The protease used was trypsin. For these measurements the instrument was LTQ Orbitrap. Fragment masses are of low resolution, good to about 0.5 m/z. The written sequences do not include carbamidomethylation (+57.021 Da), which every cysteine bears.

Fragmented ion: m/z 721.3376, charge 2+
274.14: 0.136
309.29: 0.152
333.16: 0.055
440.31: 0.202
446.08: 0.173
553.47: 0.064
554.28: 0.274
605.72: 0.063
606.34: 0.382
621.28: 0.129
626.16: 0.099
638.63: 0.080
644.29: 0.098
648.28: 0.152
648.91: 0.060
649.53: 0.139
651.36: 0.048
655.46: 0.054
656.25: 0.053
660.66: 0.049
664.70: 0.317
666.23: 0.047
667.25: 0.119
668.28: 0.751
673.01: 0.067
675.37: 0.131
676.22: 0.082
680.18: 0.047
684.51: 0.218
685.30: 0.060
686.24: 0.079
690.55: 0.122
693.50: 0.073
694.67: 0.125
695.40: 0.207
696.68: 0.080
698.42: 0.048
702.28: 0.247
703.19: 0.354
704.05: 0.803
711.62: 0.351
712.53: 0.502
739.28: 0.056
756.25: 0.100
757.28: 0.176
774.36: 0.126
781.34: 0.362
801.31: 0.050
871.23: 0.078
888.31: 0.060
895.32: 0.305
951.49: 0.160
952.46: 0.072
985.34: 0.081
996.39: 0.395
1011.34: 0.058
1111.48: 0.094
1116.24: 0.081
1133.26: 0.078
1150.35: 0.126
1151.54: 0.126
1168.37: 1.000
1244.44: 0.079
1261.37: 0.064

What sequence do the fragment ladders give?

The 2+ precursor ion, m/z 721.3376, has neutral mass 1440.661 Da.

y ladder, starting at 19.018 for water plus a proton, read from the C-terminus:
y? 309.29: +290.27 = a gap (residues unknown)
y? 440.31: +131.02 = M
y? 554.28: +113.97 = N
y? 668.28: +114.00 = N
y? 781.34: +113.06 = L/I
y? 895.32: +113.98 = N
y? 996.39: +101.07 = T
y? 1111.48: +115.09 = D
y? 1168.37: +56.89 = G
Delta mass, final y ion to intact peptide (MH+): 273.30 = perhaps C(+57.02) + L/I, or S + W (order unknown)

Stepping through the b ions from the N-terminus, beginning from a proton (1.007):
b2 274.14: +273.13 = perhaps C(+57.02) + L/I, or S + W (order unknown)
b4 446.08: +171.94 = perhaps A + T, or D + G (order unknown)
b? 774.36: +328.28 = a gap (residues unknown)
b? 888.31: +113.95 = N
b? 1133.26: +244.95 = perhaps M + N (order unknown)
b? 1261.37: +128.11 = K/Q
From: last b ion; to: whole peptide (MH+ - H2O); difference: 162.29 = a gap (residues unknown)

These singly charged ions give only part of the sequence: [gap 273.13]GDTNLNNM(K/Q)[gap 162.29]. Leu and Ile weigh the same, so both are written L.

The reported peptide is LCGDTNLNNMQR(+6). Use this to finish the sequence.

273.13 Da is LC(cam), whose residues add up to 273.115.
162.29 Da is R(+6), whose residues add up to 162.121.
Calculated mass 1440.655 Da; observed 1440.661 Da.

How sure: high
Fragment annotation: 274.14 [b2], 309.29 [y2], 440.31 [y3], 446.08 [b4], 554.28 [y4], 644.29 [b6-NH3], 651.36 [y5-NH3], 664.70 [y11++], 668.28 [y5], 712.53 [p-H2O++], 756.25 [b7-H2O], 757.28 [b7-NH3], 774.36 [b7], 781.34 [y6], 871.23 [b8-NH3], 888.31 [b8], 895.32 [y7], 985.34 [b9-NH3], 996.39 [y8], 1111.48 [y9], 1133.26 [b10], 1168.37 [y10], 1244.44 [b11-NH3], 1261.37 [b11]